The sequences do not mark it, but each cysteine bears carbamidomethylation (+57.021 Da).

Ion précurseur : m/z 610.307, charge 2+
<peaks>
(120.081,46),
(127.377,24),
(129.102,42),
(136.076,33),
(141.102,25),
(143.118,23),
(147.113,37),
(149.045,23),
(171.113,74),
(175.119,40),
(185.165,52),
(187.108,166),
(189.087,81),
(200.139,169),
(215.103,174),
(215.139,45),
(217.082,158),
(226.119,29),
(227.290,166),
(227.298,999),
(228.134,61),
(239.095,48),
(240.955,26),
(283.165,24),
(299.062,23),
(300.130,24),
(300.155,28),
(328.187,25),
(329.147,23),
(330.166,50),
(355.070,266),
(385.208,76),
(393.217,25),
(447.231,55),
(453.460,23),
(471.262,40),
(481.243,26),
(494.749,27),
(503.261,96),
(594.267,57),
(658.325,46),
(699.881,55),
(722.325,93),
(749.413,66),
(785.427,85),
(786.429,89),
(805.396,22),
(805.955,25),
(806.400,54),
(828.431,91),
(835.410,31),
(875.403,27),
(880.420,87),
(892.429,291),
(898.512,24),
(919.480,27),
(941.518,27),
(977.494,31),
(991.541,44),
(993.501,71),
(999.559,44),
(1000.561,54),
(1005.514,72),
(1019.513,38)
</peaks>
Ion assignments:
y1: 175.119
a2: 187.108
b2: 215.103
b3: 328.187
b4: 385.208
y4: 447.231
y9-64(2+): 471.262
y9-17(2+): 494.749
y9(2+): 503.261
y5: 594.267
y6-64: 658.325
y6: 722.325
y8-64: 828.431
y7: 835.410
y8-17: 875.403
y8: 892.429
y9-64: 941.518
y9: 1005.514
Putative peptide: N(deam)VIGLQM(ox)GTNR
Confidence in the match: confident, 98%
Next best: -
Molecular formula: C49H86N16O18S
Calculated monoisotopic mass: 1218.6027 Da
Intensity explained: 29%
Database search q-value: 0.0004
Protein's organism: Homo sapiens
Neutral mass: 1218.599 Da
Residues whose order the peaks leave open: N1-V2, G8-N10

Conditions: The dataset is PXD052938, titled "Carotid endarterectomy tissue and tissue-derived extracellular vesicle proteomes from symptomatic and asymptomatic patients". Species: Homo sapiens. Protein digestion was performed with trypsin. The instrument in this experiment was Orbitrap Exploris 480; ions were fragmented by HCD.